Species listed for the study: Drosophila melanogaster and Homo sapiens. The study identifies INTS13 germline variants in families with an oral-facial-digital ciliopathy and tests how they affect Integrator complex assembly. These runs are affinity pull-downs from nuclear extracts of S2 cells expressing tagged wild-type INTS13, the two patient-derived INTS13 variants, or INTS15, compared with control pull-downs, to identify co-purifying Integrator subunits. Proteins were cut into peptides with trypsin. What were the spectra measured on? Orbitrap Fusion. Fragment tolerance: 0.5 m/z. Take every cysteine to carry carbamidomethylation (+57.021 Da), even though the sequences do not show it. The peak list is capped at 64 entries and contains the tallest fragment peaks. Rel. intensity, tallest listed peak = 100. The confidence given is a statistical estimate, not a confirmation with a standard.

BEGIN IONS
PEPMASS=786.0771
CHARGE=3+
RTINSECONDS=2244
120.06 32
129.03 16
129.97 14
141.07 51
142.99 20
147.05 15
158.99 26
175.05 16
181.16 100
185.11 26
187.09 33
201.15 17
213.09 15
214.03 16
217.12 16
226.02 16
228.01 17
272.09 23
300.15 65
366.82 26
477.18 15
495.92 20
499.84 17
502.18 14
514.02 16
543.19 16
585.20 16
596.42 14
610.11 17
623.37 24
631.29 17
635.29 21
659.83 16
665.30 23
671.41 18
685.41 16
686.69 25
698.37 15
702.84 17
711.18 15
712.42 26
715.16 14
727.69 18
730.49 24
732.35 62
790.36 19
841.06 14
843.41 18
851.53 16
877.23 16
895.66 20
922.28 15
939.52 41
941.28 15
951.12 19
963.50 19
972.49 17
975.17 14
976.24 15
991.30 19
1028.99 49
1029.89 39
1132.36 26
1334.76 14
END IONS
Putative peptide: IWLEELLDKIQNEPPFSER
How sure: probable
PTMs: none; Chemical formula: C108H166N26O33; Precursor mass error: -0.7 ppm; Matched intensity: 27%; Cleavages seen: 7 of 18; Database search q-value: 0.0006; From protein: Nuclear pore complex protein Nup98-Nup96 (Nup98-96, Q9VCH5); Location: 1934-1952; Protein's organism: Drosophila melanogaster; Neutral mass: 2355.209 Da; Order not shown by the fragments: I1-W2, D8-E13, P15-E18
Peak assignments: 120.06 Imm-F, 158.99 Imm-W, 175.05 y1, 272.09 a2, 300.15 b2, 366.82 y6^2, 635.29 y5, 671.41 b5, 730.49 y12^2, 732.35 y6, 843.41 y14^2 or y7-18, 972.49 y16^2, 1028.99 y17^2